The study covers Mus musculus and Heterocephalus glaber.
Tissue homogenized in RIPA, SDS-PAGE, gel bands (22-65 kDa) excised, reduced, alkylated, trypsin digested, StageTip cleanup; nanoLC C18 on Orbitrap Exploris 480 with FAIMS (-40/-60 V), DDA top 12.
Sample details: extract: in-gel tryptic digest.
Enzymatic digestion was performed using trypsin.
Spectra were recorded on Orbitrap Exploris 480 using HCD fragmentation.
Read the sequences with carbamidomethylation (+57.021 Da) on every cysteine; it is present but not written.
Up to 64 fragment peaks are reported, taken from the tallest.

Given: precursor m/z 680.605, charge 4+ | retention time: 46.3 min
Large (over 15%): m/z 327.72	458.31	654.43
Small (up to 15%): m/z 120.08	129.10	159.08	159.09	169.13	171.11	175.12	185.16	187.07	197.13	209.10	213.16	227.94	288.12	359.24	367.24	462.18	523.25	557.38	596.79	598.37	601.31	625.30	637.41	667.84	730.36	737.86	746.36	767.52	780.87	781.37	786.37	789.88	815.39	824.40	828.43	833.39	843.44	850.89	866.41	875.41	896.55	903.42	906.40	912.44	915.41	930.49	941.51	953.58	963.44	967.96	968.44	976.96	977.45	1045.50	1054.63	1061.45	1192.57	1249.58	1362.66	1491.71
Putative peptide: KTFSHELSDFGLESSTGEIPVVAIR
Match confidence: secure
Mods: none
Chemical formula: C121H191N31O40
Intensity explained: 77%
Neutral mass: 2718.391 Da
Annotation: 120.08 (imm F) | 159.08 (int TG) | 169.13 (int PV-CO) | 171.11 (int GL) | 175.12 (y1) | 187.07 (int GE) | 197.13 (int PV) | 327.72 (y6^2) | 359.24 (y3) | 367.24 (int PVVA) | 458.31 (y4) | 523.25 (b9^2) | 557.38 (y5) | 596.79 (b10^2) | 601.31 (b5) | 625.30 (b11^2) | 637.41 (y6-NH3) | 654.43 (y6) | 730.36 (b6) | 746.36 (b13^2) | 767.52 (y7) | 780.87 (b14-H2O^2) | 781.37 (b14-NH3^2) | 789.88 (b14^2) | 833.39 (b15^2) | 843.44 (b7) | 875.41 (b16-NH3^2) | 896.55 (y8) | 903.42 (b17-H2O^2) | 912.44 (b17^2) | 953.58 (y9) | 968.44 (b18-NH3^2) | 1045.50 (b9) | 1054.63 (y10) | 1192.57 (b10) | 1249.58 (b11) | 1362.66 (b12) | 1491.71 (b13)